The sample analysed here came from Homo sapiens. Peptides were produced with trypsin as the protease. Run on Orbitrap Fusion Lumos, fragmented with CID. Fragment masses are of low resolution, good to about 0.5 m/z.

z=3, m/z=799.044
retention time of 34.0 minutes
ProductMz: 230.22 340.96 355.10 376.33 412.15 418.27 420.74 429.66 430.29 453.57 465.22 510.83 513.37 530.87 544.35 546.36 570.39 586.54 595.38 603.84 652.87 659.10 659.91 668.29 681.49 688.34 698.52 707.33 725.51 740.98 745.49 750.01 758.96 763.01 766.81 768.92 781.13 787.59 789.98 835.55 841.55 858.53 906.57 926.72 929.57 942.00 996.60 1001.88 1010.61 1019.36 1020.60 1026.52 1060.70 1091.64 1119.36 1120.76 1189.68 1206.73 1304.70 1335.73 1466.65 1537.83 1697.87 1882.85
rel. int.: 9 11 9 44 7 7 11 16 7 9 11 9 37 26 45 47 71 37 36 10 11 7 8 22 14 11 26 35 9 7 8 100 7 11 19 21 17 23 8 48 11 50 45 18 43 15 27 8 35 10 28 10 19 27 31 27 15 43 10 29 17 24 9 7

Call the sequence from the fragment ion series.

A neutral mass of 2394.110 Da follows from the precursor at m/z 799.044 with charge 3+.

y series from the C-terminal end, starting value H2O + H+ (19.018):
y1 376.33: +357.31 = K(+229.16)
y2 513.37: +137.04 = H
y3 570.39: +57.02 = G
y4 698.52: +128.13 = Q
y5 858.53: +160.01 = C(+57.02)
y6 929.57: +71.04 = A
y7 1060.70: +131.13 = M
y8 1189.68: +128.98 = E
y9 1304.70: +115.02 = D
Delta (MH+ - last y): 1090.42 = a gap, not read here

b series, N-terminal residue first, counted from a proton (1.007):
b? 544.35: +543.34 = a gap that could be Q + W, after taking off the terminal +229.16
b? 707.33: +162.98 = Y
b? 835.55: +128.22 = Q
b? 906.57: +71.02 = A
b? 1020.60: +114.03 = N
b? 1091.64: +71.04 = A
b? 1206.73: +115.09 = D
b? 1335.73: +129.00 = E
b? 1466.65: +130.92 = M
b? 1537.83: +71.18 = A
b? 1697.87: +160.04 = C(+57.02)
b? 1882.85: +184.98 = a gap that could be A + N, or G + Q
Final b -> MH+ less water: 494.26 = a gap that could be H + K(+229.16)

Result: [543.34]YQANADEMAC(cam)QGHK(tmt), incomplete where a mass is shown.

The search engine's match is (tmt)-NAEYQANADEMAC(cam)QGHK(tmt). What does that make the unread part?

543.34 Da is (tmt)-NAE, whose residues add up to 543.286.
Total: 2394.110 Da calculated, 2394.110 Da from the precursor.

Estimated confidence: 99%
Fragment assignments: y1 +K(tmt) at 376.33; y2 +H at 513.37; y3 +G at 570.39; y4 +Q at 698.52; y5 +C(cam) at 858.53; y6 +A at 929.57; y7 +M at 1060.70; y7++ at 530.87; y8 +E at 1189.68; y8++ at 595.38; y9 +D at 1304.70; y9++ at 652.87; y10++ +A at 688.34; y11++ +N at 745.49; y12++ +A at 781.13; y14++ +YQ at 926.72; y16++ +AE at 1026.52; b3 +(tmt)-NAE at 544.35; b4 +Y at 707.33; b5 +Q at 835.55; b5++ at 418.27; b6 +A at 906.57; b7 +N at 1020.60; b7++ at 510.83; b8 +A at 1091.64; b8++ at 546.36; b9 +D at 1206.73; b9++ at 603.84; b10 +E at 1335.73; b10++ at 668.29; b11 +M at 1466.65; b12 +A at 1537.83; b13 +C(cam) at 1697.87; b15 +QG at 1882.85; b15++ at 942.00; b16++ +H at 1010.61; y4-NH3 at 681.49; y5-NH3 at 841.55; y8-H2O++ at 586.54